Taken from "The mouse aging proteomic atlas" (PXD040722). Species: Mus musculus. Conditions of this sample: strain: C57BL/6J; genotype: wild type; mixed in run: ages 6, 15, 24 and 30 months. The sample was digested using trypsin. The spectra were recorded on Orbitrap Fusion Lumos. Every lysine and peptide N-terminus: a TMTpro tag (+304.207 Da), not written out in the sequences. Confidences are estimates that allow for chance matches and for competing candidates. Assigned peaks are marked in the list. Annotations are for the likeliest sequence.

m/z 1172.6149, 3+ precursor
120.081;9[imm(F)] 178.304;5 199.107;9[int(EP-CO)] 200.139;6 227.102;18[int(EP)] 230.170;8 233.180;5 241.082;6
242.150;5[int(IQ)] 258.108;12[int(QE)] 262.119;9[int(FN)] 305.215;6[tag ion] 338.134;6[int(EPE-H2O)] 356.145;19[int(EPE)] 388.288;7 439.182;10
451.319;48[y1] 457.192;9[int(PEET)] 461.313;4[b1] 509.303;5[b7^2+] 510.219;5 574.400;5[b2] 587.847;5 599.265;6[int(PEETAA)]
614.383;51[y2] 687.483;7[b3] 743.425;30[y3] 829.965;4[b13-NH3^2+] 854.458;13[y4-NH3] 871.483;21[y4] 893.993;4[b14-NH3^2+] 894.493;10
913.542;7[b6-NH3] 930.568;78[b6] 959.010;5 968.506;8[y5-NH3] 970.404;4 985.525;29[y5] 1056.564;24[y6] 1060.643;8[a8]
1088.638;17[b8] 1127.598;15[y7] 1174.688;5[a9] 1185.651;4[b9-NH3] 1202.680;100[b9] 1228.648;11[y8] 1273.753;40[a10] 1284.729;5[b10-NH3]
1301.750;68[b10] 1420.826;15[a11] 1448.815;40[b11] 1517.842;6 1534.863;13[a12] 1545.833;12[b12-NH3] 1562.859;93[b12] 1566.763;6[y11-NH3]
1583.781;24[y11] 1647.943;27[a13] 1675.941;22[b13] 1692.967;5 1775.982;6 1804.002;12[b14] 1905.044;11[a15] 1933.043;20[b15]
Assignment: RLLGADSANVFNIQEPEETAANQEYK - 99%
Modified residues: only the fixed ones | Formula: C141[13C]14H245N37[15N]4O51 | Error: +1.1 ppm | Share of listed intensity explained: 92% | Cleavages seen: 21 of 25 | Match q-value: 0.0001 | Precursor neutral mass: 3514.823 Da | Order taken from the database: G4-D6, P16-E18